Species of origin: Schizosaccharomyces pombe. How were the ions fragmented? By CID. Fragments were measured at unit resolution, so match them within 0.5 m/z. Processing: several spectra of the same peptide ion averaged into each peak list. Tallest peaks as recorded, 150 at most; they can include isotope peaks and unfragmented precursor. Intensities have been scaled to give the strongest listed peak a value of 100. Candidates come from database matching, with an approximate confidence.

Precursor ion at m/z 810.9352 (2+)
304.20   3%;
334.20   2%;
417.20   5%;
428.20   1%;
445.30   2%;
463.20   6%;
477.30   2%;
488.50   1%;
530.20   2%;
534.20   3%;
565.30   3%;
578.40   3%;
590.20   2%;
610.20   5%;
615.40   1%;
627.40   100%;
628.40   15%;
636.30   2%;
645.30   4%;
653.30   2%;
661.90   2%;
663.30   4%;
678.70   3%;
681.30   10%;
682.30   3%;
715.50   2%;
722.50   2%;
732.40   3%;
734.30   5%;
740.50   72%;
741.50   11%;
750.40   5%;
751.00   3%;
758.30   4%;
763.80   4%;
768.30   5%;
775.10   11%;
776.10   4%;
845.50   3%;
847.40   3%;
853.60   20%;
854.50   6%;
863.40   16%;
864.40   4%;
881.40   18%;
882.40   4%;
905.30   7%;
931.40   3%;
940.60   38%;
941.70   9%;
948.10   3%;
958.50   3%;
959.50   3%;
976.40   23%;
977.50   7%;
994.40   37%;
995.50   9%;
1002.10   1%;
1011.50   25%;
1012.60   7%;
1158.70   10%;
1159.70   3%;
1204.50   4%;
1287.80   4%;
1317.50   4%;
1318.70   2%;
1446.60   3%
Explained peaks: y2 (304.20), y3 (417.20), y4 (530.20), y5 (627.40), y6 (740.50), y7 (853.60), y8 (940.60), y9 (1011.50), y10 (1158.70), y11 (1287.80), b3 (334.20), b4 (463.20), b5 (610.20), b6 (681.30), b7 (768.30), b8 (881.40), b9 (994.40), b11 (1204.50), y6-H2O (722.50), b4-H2O (445.30), b6-H2O (663.30), b7-H2O (750.40), b8-H2O (863.40), b9-H2O (976.40), a6 (653.30), y5+i (628.40), b6+i (682.30), y6+i (741.50), y7+i (854.50), b8+i (882.40), y8+i (941.70), b9+i (995.50), y9+i (1012.60), y10+i (1159.70)
Sequences that fit:
1. FGEEFASLLPIIER - 99%
Bonds covered: 10 of 13
Organism: Schizosaccharomyces pombe
Residues whose order the peaks leave open: F1-E3, E13-R14